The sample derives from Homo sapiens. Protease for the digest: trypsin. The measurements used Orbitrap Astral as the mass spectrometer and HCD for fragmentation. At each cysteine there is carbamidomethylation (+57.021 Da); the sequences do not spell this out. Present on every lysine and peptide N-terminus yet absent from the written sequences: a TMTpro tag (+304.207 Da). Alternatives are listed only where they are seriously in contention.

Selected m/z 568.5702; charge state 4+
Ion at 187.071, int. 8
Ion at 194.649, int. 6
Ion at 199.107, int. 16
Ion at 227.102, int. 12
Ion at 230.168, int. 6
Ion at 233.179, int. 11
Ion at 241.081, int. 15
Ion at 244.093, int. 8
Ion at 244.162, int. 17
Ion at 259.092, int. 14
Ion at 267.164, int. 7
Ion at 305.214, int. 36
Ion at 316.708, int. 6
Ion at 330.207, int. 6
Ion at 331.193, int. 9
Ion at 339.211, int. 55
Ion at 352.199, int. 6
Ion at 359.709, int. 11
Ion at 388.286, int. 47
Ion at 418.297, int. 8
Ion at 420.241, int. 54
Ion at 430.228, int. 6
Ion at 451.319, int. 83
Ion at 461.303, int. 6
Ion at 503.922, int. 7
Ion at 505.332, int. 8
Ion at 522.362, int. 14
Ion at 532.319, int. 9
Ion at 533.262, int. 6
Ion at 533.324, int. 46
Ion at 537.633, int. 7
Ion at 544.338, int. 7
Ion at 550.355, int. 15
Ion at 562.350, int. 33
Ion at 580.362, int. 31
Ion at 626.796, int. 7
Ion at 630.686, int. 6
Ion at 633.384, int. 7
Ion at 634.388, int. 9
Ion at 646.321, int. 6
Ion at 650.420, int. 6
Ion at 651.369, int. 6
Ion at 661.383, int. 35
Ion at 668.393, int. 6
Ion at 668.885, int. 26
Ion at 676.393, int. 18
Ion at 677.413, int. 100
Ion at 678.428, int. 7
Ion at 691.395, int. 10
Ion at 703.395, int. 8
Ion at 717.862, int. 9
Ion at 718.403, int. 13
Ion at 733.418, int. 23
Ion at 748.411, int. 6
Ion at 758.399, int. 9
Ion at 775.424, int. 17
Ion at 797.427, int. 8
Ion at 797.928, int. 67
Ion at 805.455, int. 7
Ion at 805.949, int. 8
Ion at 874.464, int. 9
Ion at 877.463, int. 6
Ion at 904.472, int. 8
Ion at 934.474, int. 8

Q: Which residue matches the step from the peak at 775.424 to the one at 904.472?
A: The gap equals 129.048 and corresponds to glutamate (E), which has a residue mass of 129.043.

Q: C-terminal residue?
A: Lysine, written K.

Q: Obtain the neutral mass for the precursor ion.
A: Applying (m/z − 1.00728) × 4 yields 2270.252 Da.

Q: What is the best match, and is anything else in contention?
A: DLQGGEKEEPEK (near certain, 99%)

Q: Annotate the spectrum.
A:
m/z 187.071: internal GE
m/z 199.107: internal EP-CO
m/z 227.102: internal EP
m/z 241.081: internal EE-H2O
m/z 244.093: internal GGE
m/z 259.092: internal EE
m/z 305.214: cleaved tag
m/z 330.207: y3-H2O++
m/z 339.211: y3++
m/z 420.241: b1
m/z 451.319: y1
m/z 505.332: a2
m/z 533.324: b2
m/z 537.633: y9+++
m/z 562.350: y2-H2O
m/z 580.362: y2
m/z 633.384: a3
m/z 661.383: b3
m/z 668.885: b7++
m/z 676.393: internal GGEK
m/z 677.413: y3
m/z 691.395: internal EKE
m/z 718.403: b4
m/z 733.418: b8++
m/z 748.411: internal GEKE
m/z 758.399: b5-NH3
m/z 775.424: b5
m/z 797.427: y9-NH3++
m/z 797.928: b9++
m/z 805.949: y9++
m/z 904.472: b6